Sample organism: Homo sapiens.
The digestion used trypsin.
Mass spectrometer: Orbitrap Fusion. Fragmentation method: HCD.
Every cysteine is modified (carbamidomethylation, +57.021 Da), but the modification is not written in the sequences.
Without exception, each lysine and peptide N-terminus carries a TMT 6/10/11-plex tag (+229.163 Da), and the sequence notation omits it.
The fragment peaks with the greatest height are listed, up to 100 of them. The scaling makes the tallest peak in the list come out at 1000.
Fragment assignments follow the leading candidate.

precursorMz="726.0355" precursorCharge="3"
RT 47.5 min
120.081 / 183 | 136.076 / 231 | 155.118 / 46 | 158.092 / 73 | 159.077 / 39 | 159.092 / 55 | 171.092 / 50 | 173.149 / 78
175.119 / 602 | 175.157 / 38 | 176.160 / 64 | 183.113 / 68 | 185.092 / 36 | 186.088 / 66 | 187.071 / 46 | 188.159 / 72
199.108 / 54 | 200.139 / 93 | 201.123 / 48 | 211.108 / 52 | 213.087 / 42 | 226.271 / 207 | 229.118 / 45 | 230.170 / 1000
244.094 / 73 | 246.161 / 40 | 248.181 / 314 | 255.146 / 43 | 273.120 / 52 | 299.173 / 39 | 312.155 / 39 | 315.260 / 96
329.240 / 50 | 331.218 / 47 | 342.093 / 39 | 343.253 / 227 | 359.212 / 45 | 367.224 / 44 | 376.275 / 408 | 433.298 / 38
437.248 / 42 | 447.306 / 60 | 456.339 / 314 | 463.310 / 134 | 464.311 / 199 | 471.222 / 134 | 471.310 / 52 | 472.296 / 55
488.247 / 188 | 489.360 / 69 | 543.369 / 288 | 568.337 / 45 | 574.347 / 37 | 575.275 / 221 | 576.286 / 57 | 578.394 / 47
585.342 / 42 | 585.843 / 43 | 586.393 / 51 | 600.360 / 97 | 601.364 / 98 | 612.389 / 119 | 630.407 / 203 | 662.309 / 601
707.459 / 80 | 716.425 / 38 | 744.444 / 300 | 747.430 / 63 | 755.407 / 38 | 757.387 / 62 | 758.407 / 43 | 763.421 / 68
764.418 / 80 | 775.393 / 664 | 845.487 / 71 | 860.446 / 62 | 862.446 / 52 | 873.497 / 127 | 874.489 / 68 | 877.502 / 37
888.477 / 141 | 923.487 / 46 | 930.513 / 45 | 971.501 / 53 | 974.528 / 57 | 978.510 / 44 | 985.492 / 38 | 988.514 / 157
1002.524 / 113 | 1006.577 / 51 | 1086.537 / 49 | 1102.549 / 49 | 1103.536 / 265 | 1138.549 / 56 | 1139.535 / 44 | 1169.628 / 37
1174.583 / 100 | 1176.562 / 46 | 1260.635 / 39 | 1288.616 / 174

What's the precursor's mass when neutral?
First m/z − 1.00728, then × 3: 2175.085 Da.

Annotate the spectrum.
175.119 -> y1+ +R; 488.247 -> y4+ +PTD; 575.275 -> y5+ +S; 662.309 -> y6+ +S; 775.393 -> y7+ +L; 888.477 -> y8+ +I; 1002.524 -> y9+ +N; 343.253 -> b1+ +L; 456.339 -> b2+ +L; 543.369 -> b3+ +S; 630.407 -> b4+ +S; 744.444 -> b5+ +N; 873.497 -> b6+ +E; 988.514 -> b7+ +D; 1103.536 -> b8+ +D; 1174.583 -> b9+ +A; 1288.616 -> b10+ +N; 158.092 -> y1-NH3+; 273.120 -> y2-NH3+; 471.222 -> y4-NH3+; 757.387 -> y7-H2O+; 985.492 -> y9-NH3+; 612.389 -> b4-H2O+; 971.501 -> b7-NH3+; 315.260 -> a1+; 845.487 -> a6+; 159.077 -> int. DA-CO; 183.113 -> int. LS-H2O; 185.092 -> int. SP; 186.088 -> int. AN; 187.071 -> int. DA; 199.108 -> int. PT; 201.123 -> int. LS; 244.094 -> int. NE; 299.173 -> int. ANI; 230.170 -> intact tag

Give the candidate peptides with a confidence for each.
LLSSNEDDANILSSPTDR
Assignment confidence: 0.99

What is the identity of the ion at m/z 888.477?
That's y8+ at m/z 888.477, in other words the last 8 residues (ILSSPTDR), charge 1+.